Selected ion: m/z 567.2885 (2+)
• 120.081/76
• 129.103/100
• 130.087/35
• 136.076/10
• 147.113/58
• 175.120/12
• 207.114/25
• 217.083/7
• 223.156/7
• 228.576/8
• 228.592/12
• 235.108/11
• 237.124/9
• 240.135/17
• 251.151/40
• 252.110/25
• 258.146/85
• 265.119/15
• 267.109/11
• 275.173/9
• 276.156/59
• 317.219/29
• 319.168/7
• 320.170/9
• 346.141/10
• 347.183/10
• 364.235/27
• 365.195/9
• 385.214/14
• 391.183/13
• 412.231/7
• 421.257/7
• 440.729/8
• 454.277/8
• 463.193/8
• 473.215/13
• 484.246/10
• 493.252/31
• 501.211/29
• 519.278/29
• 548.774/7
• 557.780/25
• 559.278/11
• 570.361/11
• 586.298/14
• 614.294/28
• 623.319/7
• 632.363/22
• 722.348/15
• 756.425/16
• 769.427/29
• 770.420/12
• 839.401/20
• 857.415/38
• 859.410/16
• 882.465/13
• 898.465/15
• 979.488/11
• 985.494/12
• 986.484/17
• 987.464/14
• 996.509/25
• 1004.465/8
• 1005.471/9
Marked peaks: 129.103: y1-H2O; 130.087: y1-NH3; 147.113: y1; 252.110: b2; 258.146: y2-NH3; 275.173: y2; 347.183: b3-H2O; 365.195: b3; 412.231: y3; 722.348: b6; 859.410: b7; 882.465: y7; 979.488: y8-NH3; 987.464: b8; 996.509: y8
Proposed sequence: HNLIEDHQK
Estimated confidence: probable
Molecular formula: C48H76N16O16 | Explained intensity: 33% | Bonds covered: 6 of 8 | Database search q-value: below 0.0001 | From protein: Pericentrin (PCNT, O95613)
Likely co-fragmented peptide: FSEHIKDEK, 2+, precursor 566.79. Ions: 235.108: b2; 276.156: y2; 391.183: y3; 501.211: b4; 519.278: y4; 614.294: b5; 632.363: y5; 769.427: y6; 857.415: b7; 898.465: y7; 985.494: y8

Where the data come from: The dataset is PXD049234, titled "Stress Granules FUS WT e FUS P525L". In terms of species, the sample is from Homo sapiens. Experimental condition: material: stress granule immunoprecipitate; genotype: FUS P525L; treatment: anti-GFP pull-down (GFP-G3BP1); stress: sodium arsenite 0.5 mM. Proteins were proteolysed with trypsin. Acquisition: HCD on Orbitrap Exploris 480.